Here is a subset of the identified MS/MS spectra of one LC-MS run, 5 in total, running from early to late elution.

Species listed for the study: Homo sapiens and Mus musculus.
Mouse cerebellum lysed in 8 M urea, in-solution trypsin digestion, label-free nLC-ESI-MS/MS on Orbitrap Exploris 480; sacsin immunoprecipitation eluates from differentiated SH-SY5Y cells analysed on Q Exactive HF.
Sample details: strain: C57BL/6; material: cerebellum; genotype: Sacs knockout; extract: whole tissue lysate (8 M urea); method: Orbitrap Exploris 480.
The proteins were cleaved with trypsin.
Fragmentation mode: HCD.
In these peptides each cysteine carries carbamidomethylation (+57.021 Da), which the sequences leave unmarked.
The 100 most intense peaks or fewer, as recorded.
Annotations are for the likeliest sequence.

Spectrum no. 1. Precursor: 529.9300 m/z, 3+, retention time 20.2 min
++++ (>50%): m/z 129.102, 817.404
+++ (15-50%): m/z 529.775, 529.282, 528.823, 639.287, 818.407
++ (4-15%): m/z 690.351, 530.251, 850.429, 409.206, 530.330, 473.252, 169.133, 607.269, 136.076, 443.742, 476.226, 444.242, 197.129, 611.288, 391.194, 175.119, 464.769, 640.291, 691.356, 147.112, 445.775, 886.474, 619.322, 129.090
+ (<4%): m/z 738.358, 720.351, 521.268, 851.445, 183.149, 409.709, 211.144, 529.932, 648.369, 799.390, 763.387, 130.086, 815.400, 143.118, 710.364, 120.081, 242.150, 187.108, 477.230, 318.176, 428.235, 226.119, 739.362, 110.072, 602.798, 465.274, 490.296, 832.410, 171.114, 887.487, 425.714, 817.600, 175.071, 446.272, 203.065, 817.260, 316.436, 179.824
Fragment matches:
immonium F: 120.081
y1-H2O: 129.102
y1-NH3: 130.086
immonium Y: 136.076
y1: 147.112
y8²⁺: 425.714
b4: 476.226
b4 isotope: 477.230
y4: 490.296
parent³⁺: 529.932
a5: 611.288
b5: 639.287
b5 isotope: 640.291
y6: 648.369
a6: 710.364
b6-H2O: 720.351
b6: 738.358
b6 isotope: 739.362
y7: 763.387
y8-H2O: 832.410
y8: 850.429
Likeliest peptide: RFDGYVSDSATNKK
Est. probability: 99%
Error: -0.4 ppm

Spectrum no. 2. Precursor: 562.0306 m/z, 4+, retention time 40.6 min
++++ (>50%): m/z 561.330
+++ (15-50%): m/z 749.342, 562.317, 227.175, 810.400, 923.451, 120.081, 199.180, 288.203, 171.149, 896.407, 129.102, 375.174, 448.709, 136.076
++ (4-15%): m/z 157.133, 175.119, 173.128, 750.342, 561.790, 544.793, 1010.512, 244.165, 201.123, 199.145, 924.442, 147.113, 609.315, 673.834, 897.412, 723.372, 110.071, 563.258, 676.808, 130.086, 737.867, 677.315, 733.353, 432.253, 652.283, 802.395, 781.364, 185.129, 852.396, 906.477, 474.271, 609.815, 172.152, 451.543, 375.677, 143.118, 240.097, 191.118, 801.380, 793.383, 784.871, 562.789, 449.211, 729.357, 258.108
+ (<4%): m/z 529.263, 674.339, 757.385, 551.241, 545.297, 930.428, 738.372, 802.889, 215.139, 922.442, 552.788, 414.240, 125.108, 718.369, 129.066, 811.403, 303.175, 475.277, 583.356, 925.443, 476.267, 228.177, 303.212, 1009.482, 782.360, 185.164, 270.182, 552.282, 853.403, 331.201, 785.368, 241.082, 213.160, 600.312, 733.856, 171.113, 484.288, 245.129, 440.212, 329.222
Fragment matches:
a2: 157.133
y1: 175.119
b2: 185.129
y2: 288.203
y4: 474.271
y4 isotope: 475.277
b5: 529.263
y10²⁺: 544.793
y10²⁺ isotope: 545.297
y11-H2O²⁺: 600.312
y11²⁺: 609.315
y11²⁺ isotope: 609.815
y12²⁺: 673.834
y12²⁺ isotope: 674.339
y13-NH3²⁺: 729.357
y13²⁺: 737.867
y13²⁺ isotope: 738.372
y14-H2O²⁺: 793.383
y14²⁺: 802.395
Likeliest peptide: AIEQSIEQEEGLNRSSADLR
Est. probability: 99%
Error: -2.2 ppm

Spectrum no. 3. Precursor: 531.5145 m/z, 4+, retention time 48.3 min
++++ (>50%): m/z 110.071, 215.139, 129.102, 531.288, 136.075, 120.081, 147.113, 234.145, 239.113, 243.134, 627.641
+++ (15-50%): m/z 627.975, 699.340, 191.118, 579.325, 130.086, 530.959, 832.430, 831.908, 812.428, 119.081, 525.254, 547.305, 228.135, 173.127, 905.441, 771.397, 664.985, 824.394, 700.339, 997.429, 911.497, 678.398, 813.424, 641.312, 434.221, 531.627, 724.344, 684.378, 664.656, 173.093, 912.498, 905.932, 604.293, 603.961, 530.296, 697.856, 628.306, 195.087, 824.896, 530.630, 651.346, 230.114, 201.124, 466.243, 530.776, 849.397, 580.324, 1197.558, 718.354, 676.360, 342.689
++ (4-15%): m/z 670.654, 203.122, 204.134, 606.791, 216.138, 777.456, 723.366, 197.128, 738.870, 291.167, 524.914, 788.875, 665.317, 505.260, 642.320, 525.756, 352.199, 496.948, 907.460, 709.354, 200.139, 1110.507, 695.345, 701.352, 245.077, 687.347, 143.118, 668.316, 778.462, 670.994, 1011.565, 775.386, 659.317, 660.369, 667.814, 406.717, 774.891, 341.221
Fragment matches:
immonium H: 110.071
immonium F: 120.081
y1-H2O: 129.102
y1-NH3: 130.086
immonium Y: 136.075
y1: 147.113
y3-H2O²⁺: 173.093
LS-CO internal: 173.127
LS internal: 201.124
a2: 215.139
y2-H2O: 216.138
y2: 234.145
b2: 243.134
y6²⁺: 342.689
y4: 434.221
y5: 547.305
y15³⁺: 603.961
y15³⁺ isotope: 604.293
y16³⁺: 627.641
y16³⁺ isotope: 627.975
y16³⁺ 2nd isotope: 628.306
b11-H2O²⁺: 667.814
b11-NH3²⁺: 668.316
y17³⁺: 670.654
y17³⁺ isotope: 670.994
y6: 684.378
y7: 771.397
y13²⁺: 774.891
y13²⁺ isotope: 775.386
b13²⁺: 788.875
y14²⁺: 831.908
y15²⁺: 905.441
b9: 1110.507
Likeliest peptide: LEAFNSRYEELSHLAESK
Est. probability: 99%
Error: -2.0 ppm

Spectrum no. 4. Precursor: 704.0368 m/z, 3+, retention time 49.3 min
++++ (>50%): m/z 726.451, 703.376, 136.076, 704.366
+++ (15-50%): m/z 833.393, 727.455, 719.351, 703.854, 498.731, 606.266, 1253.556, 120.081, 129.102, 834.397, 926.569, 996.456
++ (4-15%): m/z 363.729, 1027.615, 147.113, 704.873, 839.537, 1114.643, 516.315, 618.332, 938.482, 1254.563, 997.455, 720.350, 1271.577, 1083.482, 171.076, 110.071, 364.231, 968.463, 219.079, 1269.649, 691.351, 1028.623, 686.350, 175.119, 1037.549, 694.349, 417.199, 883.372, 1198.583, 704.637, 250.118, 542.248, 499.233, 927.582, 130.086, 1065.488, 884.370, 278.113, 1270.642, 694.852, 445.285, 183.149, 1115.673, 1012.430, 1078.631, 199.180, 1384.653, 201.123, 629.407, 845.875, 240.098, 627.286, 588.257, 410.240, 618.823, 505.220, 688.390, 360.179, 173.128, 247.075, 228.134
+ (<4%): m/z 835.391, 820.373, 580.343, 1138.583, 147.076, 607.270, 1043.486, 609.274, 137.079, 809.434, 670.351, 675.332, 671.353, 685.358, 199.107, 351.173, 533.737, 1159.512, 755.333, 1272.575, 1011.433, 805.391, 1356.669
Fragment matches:
y1-H2O: 129.102
y1-NH3: 130.086
immonium Y: 136.076
immonium Y isotope: 137.079
y1: 147.113
SL-CO internal: 173.128
SL internal: 201.123
IN internal: 228.134
NY-CO internal: 250.118
NY internal: 278.113
b6-H2O²⁺: 351.173
b6²⁺: 360.179
y7²⁺: 363.729
y7²⁺ isotope: 364.231
PLAQ internal: 410.240
b7²⁺: 417.199
b8²⁺: 498.731
b8²⁺ isotope: 499.233
b4: 505.220
y5: 516.315
b9-NH3²⁺: 533.737
b9²⁺: 542.248
PLAQGI internal: 580.343
b5-H2O: 588.257
b5: 606.266
b5 isotope: 607.270
b11-H2O²⁺: 627.286
a6: 691.351
b6: 719.351
b6 isotope: 720.350
y7: 726.451
y7 isotope: 727.455
b7: 833.393
b7 isotope: 834.397
y8: 839.537
y9: 926.569
a8: 968.463
b8: 996.456
b8 isotope: 997.455
y10: 1027.615
y10 isotope: 1028.623
b9-H2O: 1065.488
b9: 1083.482
y11: 1114.643
b11-H2O: 1253.556
b11-H2O isotope: 1254.563
b11: 1271.577
b11 isotope: 1272.575
b12: 1384.653
Likeliest peptide: RSTCTINYSTSLPLAQGIK
Est. probability: 99%
Error: -0.1 ppm

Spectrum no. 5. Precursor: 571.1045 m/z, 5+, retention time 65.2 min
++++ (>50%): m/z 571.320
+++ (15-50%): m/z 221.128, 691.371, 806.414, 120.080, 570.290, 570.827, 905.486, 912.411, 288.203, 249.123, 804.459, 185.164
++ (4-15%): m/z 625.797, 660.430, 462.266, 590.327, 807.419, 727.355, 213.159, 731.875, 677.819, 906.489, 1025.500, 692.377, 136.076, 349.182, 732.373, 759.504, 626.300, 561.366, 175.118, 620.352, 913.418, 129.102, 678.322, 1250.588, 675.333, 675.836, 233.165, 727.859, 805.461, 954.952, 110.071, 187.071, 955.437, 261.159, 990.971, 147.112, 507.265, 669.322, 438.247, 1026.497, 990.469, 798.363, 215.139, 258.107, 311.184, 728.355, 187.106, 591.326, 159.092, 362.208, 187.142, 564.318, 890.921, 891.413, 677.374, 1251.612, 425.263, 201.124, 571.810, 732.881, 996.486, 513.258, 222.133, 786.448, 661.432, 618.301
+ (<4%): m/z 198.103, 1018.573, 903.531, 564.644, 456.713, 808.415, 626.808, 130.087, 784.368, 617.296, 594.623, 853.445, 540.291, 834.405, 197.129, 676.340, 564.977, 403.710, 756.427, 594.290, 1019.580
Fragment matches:
immonium H: 110.071
immonium F: 120.080
y1-H2O: 129.102
y1-NH3: 130.087
y1: 147.112
y3²⁺: 187.142
a2: 233.165
b2: 261.159
y5: 561.366
b15³⁺: 594.290
b15³⁺ isotope: 594.623
y6: 660.430
y6 isotope: 661.432
y15-NH3²⁺: 756.427
y7: 759.504
b13²⁺: 784.368
b15²⁺: 890.921
b17²⁺: 954.952
b18²⁺: 990.469
b18²⁺ isotope: 990.971
Likeliest peptide: LFLNEDDKPHNPM(ox)VNAGAIVVTSLIK
Est. probability: 90%
Error: -3.1 ppm
Likely also present: HQQLLGEVLTQLSSR (3+), giving y1 175.118, y3 349.182, y4 462.266, b4 507.265, y5 590.327, b5 620.352, b6 677.374, y6 691.371, y7 804.459, b7 806.414, y8 903.531, b8 905.486, b9 1018.573